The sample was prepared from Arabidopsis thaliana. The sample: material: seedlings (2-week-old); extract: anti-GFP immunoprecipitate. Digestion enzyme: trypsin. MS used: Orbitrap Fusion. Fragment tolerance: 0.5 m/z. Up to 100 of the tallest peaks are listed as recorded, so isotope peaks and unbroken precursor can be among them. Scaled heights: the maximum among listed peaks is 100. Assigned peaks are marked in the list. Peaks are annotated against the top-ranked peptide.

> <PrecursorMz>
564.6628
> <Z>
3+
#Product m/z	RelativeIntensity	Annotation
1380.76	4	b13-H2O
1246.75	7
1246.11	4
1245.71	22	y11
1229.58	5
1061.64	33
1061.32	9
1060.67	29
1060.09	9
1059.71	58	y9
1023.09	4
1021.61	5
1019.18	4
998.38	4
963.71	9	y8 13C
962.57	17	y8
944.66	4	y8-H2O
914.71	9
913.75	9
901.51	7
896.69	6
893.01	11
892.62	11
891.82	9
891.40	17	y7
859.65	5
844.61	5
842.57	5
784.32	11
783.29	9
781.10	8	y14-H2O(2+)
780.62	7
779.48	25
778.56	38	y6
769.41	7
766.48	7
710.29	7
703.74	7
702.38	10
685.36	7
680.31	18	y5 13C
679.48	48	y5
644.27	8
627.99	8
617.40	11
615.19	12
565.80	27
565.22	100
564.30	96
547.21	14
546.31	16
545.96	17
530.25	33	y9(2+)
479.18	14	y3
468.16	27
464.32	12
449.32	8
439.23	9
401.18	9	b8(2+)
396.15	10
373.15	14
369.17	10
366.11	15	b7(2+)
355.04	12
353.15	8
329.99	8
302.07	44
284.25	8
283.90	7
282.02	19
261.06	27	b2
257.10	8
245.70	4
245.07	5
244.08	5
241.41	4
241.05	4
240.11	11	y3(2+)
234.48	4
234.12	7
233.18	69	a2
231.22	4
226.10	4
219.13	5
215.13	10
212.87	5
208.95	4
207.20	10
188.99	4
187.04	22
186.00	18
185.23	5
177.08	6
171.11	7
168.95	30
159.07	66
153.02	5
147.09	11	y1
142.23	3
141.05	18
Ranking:
1) IFSVDAPAIVSLK(cam)FK (tentative)
2) IFSVDAPAIVSLKFK(cam) (speculative)
The fragments leave the site open.
Neutral mass: 1690.967 Da